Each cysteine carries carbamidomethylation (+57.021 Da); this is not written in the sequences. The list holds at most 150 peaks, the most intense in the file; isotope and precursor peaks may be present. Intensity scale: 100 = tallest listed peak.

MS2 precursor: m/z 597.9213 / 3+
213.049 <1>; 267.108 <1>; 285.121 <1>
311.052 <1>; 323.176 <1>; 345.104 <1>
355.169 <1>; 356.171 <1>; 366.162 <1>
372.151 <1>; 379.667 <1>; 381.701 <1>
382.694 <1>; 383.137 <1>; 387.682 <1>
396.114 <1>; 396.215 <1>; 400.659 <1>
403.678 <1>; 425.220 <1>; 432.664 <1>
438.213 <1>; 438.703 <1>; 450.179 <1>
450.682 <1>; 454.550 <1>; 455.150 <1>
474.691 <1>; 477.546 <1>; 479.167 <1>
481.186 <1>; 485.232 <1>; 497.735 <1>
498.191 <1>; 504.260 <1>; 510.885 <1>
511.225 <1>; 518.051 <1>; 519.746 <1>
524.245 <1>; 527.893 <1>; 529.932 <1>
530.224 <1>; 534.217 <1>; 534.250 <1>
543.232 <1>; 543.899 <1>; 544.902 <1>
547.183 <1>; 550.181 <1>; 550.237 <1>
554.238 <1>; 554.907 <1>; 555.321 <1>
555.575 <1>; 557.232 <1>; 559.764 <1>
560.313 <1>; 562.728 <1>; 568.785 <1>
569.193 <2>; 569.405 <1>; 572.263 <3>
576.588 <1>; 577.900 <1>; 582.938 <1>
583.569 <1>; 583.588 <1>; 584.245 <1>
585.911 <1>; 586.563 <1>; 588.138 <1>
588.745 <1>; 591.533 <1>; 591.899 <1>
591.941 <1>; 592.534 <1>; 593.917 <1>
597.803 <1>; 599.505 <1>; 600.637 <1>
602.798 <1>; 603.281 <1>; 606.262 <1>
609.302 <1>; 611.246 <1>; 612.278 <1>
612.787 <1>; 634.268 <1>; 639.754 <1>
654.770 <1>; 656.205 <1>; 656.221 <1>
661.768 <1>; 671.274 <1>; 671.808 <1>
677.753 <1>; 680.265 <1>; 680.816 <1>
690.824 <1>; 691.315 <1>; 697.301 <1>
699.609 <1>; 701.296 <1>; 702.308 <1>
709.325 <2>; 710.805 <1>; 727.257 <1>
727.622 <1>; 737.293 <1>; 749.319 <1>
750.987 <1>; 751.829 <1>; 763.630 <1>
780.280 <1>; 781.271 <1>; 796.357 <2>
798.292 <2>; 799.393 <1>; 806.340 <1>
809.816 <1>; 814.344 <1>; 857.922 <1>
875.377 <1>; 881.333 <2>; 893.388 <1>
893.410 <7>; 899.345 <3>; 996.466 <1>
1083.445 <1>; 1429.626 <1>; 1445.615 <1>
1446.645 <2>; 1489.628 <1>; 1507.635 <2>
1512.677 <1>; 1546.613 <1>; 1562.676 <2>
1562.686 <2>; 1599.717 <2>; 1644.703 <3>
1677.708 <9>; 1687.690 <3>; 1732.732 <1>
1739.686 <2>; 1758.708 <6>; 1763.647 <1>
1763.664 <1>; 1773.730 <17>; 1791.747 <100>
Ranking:
- N[+0.9840]NDSHSAATPSHSISHE (60%)
- NN[+0.9840]DSHSAATPSHSISHE (35%)
The fragments leave the site open.
Protein's organism: Akkermansia muciniphila
Marked peaks (top candidate): 285.121 = y2; 372.151 = y3; 485.232 = y4; 572.263 = y5; 709.325 = y6; 355.169 = y6 2+; 796.357 = y7; 893.410 = y8; 497.735 = y9 2+; 612.278 = y12 2+; 680.816 = y13 2+; 1562.686 = y15; 345.104 = b3; 569.193 = b5; 656.221 = b6; 727.257 = b7; 798.292 = b8; 899.345 = b9; 450.179 = b9 2+; 1083.445 = b11; 710.805 = b14 2+; 1507.635 = b15; 1644.703 = b16; 267.108 = y2-H2O; 691.315 = y6-H2O; 524.245 = y10-H2O 2+; 559.764 = y11-H2O 2+; 603.281 = y12-H2O 2+; 671.808 = y13-H2O 2+; 1429.626 = y14-H2O; 213.049 = b2-NH3; 780.280 = b8-H2O; 781.271 = b8-NH3; 881.333 = b9-H2O; 1489.628 = b15-H2O; 814.344 = b16-NH3 2+; 1791.747 = prec

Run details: Species sampled: Akkermansia muciniphila ATCC BAA-835. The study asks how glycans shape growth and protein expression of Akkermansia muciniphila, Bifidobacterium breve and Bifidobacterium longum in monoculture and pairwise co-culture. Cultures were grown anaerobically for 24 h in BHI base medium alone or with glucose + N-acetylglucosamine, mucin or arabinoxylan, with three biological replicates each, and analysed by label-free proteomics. Conditions of this sample: strain: ATCC BAA-835; treatment: monoculture; medium: BHI base medium; material: cell pellet; time: 24 h. Proteins were proteolysed with trypsin. Instrument | timsTOF Pro.